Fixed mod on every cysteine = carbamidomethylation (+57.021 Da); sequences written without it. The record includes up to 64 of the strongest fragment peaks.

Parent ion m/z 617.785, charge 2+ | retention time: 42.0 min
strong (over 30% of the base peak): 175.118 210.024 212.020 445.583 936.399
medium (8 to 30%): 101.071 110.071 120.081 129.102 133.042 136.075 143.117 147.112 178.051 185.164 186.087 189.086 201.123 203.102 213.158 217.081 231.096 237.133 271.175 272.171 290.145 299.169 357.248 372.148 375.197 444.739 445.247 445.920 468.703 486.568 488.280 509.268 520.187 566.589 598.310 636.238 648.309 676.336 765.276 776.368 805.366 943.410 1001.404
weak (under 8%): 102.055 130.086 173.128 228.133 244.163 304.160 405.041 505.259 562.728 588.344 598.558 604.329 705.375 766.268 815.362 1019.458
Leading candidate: AGGICQCLAER
P(correct): 99%
Alternatives: nothing close
Mods: only the fixed ones
Elemental formula: C48H83N17O17S2
Calculated mass: 1233.5594 Da
Cleavages seen: 8 of 10
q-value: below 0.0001
Neutral mass: 1233.555 Da
Specificity: one end was not made by the enzyme
Residues whose order the peaks leave open: A1-G3
Marked peaks:
a2: 101.071
imm(E): 102.055
imm(C(cam)): 133.042
y1: 175.118
b3: 186.087
int(GGI): 228.133
a4: 271.175
b4: 299.169
y2: 304.160
y3: 375.197
y7++: 468.703
y4: 488.280
y5: 648.309
y6: 776.368
y7: 936.399

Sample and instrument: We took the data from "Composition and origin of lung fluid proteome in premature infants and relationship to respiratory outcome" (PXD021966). Organism of origin: Homo sapiens. Sample details: material: tracheal aspirate; clinical group: intubated premature infant with lung injury. Proteins were subjected to digestion with trypsin. Acquisition details: instrument Q Exactive, fragmentation HCD.